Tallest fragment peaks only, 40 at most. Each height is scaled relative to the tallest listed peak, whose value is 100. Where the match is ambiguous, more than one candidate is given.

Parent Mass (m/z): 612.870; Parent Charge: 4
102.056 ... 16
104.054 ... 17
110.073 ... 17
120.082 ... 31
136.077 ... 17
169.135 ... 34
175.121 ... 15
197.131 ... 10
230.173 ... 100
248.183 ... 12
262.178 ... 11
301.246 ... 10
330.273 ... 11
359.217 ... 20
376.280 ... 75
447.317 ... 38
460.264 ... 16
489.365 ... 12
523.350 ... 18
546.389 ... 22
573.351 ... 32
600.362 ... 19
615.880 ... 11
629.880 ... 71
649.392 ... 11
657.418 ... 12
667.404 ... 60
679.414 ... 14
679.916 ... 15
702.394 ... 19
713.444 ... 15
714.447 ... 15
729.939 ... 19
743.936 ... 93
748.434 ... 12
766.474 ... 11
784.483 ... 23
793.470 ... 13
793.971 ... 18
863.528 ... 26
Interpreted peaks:
230.173  whole tag
743.936  b9^2
376.280  y1
629.880  b7^2
667.404  y4
169.135  internal-VP-CO
573.351  b3
120.082  immonium F
863.528  y6
359.217  b1
702.394  b4
523.350  y2
793.971  b10^2 isotope
460.264  b2
102.056  immonium E
679.916  b8^2 isotope
679.414  b8^2
793.470  b10^2
657.418  internal-AK(tmt)VE
262.178  y2^2
766.474  y5
649.392  y4-H2O
197.131  internal-VP
First choice: (tmt)-ETLEQAK(tmt)VEVPVGSFK(tmt) 99%
Modified residues: a TMT 6/10/11-plex tag on the N-terminus, a TMT 6/10/11-plex tag on K7 and a TMT 6/10/11-plex tag on K16; Chemical formula: C103[13C]12H189N22[15N]3O32; Calculated mass: 2447.4244 Da; Cleavages seen: 12 of 15; Protein match: Plectin (Plec, Q9QXS1); Position in protein: 3376-3391; Neutral mass: 2447.451 Da; Order not fixed by the main ion series: Q5-K7, G13-S14

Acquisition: Sample details: organism: Mus musculus; material: skin; treatment: vehicle (propylene glycol, ethanol, water); time: 1 week; fraction: 4. Protease: trypsin. MS instrument: Q Exactive | fragmentation: HCD.